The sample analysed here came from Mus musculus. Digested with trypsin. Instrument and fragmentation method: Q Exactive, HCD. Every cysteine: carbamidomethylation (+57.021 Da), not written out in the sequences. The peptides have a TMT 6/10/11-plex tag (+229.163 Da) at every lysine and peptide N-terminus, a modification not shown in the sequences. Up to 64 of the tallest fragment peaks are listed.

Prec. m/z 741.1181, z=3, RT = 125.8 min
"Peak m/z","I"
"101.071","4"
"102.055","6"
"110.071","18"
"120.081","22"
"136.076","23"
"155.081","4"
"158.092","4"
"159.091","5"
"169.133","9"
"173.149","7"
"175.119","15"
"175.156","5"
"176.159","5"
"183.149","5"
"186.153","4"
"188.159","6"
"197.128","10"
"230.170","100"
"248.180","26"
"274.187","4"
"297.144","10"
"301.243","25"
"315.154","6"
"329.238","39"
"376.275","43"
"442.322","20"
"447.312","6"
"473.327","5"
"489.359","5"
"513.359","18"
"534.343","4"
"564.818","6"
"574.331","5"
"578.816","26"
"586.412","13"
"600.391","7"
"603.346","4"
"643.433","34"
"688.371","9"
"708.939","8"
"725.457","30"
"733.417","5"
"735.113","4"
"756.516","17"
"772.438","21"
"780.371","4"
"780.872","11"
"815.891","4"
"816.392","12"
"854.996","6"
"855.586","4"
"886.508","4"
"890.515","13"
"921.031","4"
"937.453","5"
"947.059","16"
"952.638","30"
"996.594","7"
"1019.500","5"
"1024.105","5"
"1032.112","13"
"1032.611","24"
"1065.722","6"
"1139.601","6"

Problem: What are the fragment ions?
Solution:
mz,ion
376.275,y1+ +K
489.359,y2+ +L
586.412,y3+ +P
643.433,y4+ +G
756.516,y5+ +I
855.586,y6+ +V
952.638,y7+ +P
1065.722,y8+ +I
725.457,y11++ +NNR
854.996,y14++ +SGD
890.515,y15++ +A
947.059,y16++ +L
329.238,b1+ +V
442.322,b2+ +L
513.359,b3+ +A
600.391,b4+ +S
772.438,b6+ +GD
578.816,b9++ +NNR
733.417,b12++ +IPV
1139.601,b9-NH3+
301.243,a1+
735.113,p-H2O+++
155.081,int GP
169.133,int PV-CO
197.128,int PV
230.170,whole tag

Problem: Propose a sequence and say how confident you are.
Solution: VLASGDNNRIPVIGPLK, probability 99%

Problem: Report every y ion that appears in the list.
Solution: y1, y2, y3, y4, y5, y6, y7, y8, y11, y14, y15 and y16.